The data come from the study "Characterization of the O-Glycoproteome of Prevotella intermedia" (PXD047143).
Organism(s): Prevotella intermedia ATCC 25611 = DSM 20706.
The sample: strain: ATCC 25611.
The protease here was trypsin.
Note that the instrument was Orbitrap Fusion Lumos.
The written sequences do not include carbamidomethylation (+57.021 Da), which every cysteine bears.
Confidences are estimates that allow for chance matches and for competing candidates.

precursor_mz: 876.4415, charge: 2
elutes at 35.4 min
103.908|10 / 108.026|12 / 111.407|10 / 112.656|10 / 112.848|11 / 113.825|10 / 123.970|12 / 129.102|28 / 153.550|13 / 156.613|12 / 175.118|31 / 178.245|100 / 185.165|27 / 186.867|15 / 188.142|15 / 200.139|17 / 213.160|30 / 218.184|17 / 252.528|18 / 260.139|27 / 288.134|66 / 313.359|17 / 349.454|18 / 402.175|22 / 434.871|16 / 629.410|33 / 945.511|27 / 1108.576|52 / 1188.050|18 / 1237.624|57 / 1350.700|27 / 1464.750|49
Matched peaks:
m/z 288.134: b2
m/z 1237.624: y10
m/z 1108.576: y9
m/z 1464.750: y12
m/z 629.410: y5
m/z 213.160: internal-LV
m/z 129.102: y1-H2O
m/z 945.511: y8
m/z 185.165: internal-LV-CO
m/z 260.139: a2
m/z 1350.700: y11
m/z 402.175: b3
Potential peptides: {"TWNLEYNSDNRLVK": 0.90}
PTMs: none; Error: +2.6 ppm; Share of listed intensity explained: 54%; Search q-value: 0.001; Neutral mass: 1750.868 Da; Order not shown by the fragments: T1-W2, N7-D9, N10-K14